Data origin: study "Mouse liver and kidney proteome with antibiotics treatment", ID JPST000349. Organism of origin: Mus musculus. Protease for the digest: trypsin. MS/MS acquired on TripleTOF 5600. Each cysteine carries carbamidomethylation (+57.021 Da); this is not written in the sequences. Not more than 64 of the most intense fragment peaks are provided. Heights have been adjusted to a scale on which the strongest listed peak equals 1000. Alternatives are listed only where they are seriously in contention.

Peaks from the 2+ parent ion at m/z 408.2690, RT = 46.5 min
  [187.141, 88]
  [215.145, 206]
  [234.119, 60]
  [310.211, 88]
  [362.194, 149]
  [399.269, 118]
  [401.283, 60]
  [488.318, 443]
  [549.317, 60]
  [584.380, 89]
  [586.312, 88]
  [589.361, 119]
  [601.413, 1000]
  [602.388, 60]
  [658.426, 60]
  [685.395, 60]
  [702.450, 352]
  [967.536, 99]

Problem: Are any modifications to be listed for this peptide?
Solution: Modifications to report: none.

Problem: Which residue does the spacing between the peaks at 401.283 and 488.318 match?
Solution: The separation is 87.035, consistent with serine (S) at residue mass 87.032.

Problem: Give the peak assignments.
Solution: 401.283 [y3+], 488.318 [y4+], 601.413 [y5+], 702.450 [y6+], 584.380 [y5-NH3+], 310.211 [b3-H2O+], 187.141 [a2+], 399.269 [precursor-H2O++]

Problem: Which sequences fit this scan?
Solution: LTLSLLR (confidence 95%)